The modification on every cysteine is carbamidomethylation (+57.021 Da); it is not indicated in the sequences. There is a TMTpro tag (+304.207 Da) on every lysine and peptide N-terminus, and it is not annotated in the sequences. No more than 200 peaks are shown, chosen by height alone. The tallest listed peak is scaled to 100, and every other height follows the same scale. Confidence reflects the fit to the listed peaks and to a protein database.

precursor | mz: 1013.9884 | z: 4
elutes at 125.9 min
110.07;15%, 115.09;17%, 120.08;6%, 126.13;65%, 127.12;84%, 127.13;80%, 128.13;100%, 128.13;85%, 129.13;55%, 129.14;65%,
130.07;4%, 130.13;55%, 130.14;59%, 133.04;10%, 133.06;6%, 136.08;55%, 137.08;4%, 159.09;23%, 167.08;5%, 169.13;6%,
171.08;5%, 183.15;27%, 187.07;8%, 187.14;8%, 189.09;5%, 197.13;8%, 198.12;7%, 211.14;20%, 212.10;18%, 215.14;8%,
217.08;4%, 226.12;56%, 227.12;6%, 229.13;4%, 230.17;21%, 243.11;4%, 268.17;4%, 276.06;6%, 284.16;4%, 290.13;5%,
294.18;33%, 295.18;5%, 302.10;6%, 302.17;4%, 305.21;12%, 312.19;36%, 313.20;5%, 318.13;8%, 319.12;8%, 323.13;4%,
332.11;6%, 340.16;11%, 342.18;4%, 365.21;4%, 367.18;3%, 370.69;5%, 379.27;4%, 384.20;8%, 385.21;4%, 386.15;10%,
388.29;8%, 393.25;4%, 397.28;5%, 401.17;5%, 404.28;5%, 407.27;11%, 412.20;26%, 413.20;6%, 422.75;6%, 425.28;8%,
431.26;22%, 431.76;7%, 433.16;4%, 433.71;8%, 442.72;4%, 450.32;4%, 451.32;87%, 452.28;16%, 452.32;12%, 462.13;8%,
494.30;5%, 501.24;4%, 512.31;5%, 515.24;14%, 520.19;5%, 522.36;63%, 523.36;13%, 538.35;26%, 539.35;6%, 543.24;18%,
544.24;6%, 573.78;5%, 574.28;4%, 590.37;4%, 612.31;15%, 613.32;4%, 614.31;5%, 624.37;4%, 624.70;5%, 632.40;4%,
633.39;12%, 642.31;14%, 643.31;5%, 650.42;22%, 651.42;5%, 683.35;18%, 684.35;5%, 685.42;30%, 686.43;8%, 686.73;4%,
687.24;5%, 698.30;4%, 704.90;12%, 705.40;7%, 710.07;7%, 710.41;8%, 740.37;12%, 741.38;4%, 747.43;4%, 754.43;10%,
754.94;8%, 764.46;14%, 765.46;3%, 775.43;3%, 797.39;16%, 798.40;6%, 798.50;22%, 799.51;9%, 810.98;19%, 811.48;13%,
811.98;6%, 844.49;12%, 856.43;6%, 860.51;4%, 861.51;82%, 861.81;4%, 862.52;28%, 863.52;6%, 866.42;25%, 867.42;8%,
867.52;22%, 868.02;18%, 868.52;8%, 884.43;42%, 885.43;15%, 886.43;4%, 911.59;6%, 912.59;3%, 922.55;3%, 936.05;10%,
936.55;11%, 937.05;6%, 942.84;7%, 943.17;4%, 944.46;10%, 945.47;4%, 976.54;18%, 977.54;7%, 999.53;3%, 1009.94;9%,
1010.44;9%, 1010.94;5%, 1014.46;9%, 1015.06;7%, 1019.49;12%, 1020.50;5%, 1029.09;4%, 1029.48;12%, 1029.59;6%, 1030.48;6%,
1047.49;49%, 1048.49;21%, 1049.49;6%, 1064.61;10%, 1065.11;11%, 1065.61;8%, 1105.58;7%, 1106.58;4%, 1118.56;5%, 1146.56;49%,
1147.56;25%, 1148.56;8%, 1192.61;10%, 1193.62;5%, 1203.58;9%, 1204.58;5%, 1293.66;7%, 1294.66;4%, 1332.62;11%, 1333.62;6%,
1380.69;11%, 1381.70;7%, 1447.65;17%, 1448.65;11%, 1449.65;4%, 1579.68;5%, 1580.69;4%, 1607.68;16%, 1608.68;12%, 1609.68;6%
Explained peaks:
120.08  immonium F
126.13  tag reporter
127.12  tag reporter
127.13  tag reporter
128.13  tag reporter
128.13  tag reporter
129.13  tag reporter
129.14  tag reporter
130.13  tag reporter
130.14  tag reporter
133.04  immonium C(cam)
136.08  immonium Y
137.08  immonium Y isotope
159.09  immonium W
169.13  internal VP-CO
171.08  internal ST-H2O
183.15  internal PI-CO
187.07  internal GE
187.14  internal IT-CO
189.09  internal ST
197.13  internal VP
198.12  internal PQ-CO
211.14  internal PI
212.10  internal PN
215.14  internal IT
217.08  internal SE
226.12  internal PQ
227.12  internal PQ isotope
243.11  internal NQ
276.06  internal DC
284.16  internal TIS-H2O
290.13  internal WM-CO
294.18  internal PIT-H2O
295.18  internal PIT-H2O isotope
302.10  internal GED
302.17  internal TIS
305.21  whole tag
312.19  internal PIT
313.20  internal PIT isotope
318.13  internal WM
332.11  internal SED
340.16  internal PNQ
386.15  internal CPQ
401.17  internal VGED
412.20  internal PQW
413.20  internal PQW isotope
422.75  y5-NH3++
425.28  internal PITI
431.26  y5++
431.76  y5++ isotope
433.16  internal TSED
451.32  y1
452.28  b1
452.32  y1 isotope
462.13  internal GEDC
512.31  internal PITIS
522.36  y2
523.36  y2 isotope
543.24  internal PQWM
544.24  internal PQWM isotope
612.31  b2
613.32  b2 isotope
633.39  y3-NH3
642.31  internal PQWMV
643.31  internal PQWMV isotope
650.42  y3
651.42  y3 isotope
683.35  b3
684.35  b3 isotope
740.37  b4
741.38  b4 isotope
747.43  y4-NH3
764.46  y4
765.46  y4 isotope
797.39  b5
798.40  b5 isotope
844.49  y5-NH3
856.43  a6
861.51  y5
862.52  y5 isotope
863.52  y5 2nd isotope
866.42  b6-H2O
867.42  b6-H2O isotope
884.43  b6
885.43  b6 isotope
886.43  b6 2nd isotope
976.54  y6
977.54  y6 isotope
1019.49  a7
1020.50  a7 isotope
1029.48  b7-H2O
1030.48  b7-H2O isotope
1047.49  b7
1048.49  b7 isotope
1049.49  b7 2nd isotope
1105.58  y7
1106.58  y7 isotope
1118.56  a8
1146.56  b8
1147.56  b8 isotope
1148.56  b8 2nd isotope
1192.61  y8
1193.62  y8 isotope
1203.58  b9
1204.58  b9 isotope
1293.66  y9
1294.66  y9 isotope
1332.62  b10
1333.62  b10 isotope
1380.69  y10
1381.70  y10 isotope
1447.65  b11
1448.65  b11 isotope
1449.65  b11 2nd isotope
1579.68  a12
1580.69  a12 isotope
1607.68  b12
1608.68  b12 isotope
1609.68  b12 2nd isotope
Top candidate: FCAGGSYVGEDCPQWMVPITISTSEDPNQAK
Conf.: confident, 99%
Next best: none
Mods: only the fixed ones | Elemental formula: C164[13C]14H272N40[15N]4O57S3 | Monoisotopic mass: 4051.9251 Da | Error: -0.2 ppm | Matched intensity: 77% | Protein match: Puromycin-sensitive aminopeptidase (NPEPPS, P55786) | Position in protein: 526-556 | Protein's organism: Homo sapiens | Order not fixed by the main ion series: P13-I21

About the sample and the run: Sample organism: Homo sapiens. The enzyme used for digestion was trypsin. MS/MS on Orbitrap Exploris 480, fragmentation by HCD.